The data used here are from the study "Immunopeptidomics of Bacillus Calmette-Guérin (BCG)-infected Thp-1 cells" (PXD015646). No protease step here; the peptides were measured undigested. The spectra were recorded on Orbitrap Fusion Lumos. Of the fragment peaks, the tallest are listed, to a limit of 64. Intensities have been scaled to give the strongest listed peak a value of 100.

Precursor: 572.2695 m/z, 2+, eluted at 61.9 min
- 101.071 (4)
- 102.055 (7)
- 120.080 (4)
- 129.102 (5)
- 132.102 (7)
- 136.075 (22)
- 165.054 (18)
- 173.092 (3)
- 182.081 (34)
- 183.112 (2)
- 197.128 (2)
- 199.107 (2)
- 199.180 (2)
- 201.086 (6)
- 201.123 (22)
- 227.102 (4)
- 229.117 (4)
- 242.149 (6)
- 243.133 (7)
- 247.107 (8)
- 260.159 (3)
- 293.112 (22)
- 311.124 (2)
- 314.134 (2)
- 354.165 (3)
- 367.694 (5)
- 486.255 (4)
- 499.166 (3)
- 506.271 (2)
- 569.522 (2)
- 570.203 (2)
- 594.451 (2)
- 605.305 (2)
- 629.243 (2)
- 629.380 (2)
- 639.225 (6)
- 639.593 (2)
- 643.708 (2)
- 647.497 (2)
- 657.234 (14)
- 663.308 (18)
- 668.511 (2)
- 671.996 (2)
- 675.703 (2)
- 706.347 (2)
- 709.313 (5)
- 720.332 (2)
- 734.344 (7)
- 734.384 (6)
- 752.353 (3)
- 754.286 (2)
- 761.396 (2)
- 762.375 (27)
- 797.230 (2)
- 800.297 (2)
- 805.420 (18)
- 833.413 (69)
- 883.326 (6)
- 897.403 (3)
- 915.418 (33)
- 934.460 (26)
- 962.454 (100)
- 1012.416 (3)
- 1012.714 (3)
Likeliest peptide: DIYRDVAEY, probability 99%
Precursor mass error: +0.0 ppm; Intensity explained: 73%; Bond coverage: 6 of 8; Neutral mass: 1142.524 Da; Order taken from the database: D1-I2, R4-D5
Fragment matches: 962.454 -> b8; 833.413 -> b7; 182.081 -> y1; 915.418 -> y7; 762.375 -> b6; 934.460 -> a8; 201.123 -> a2; 293.112 -> y2-H2O; 136.075 -> imm(Y); 663.308 -> b5; 805.420 -> a7; 102.055 -> imm(E); 734.344 -> y6-H2O; 734.384 -> a6; 201.086 -> internal AE; 229.117 -> b2; 897.403 -> y7-H2O; 752.353 -> y6; 173.092 -> internal AE-CO; 311.124 -> y2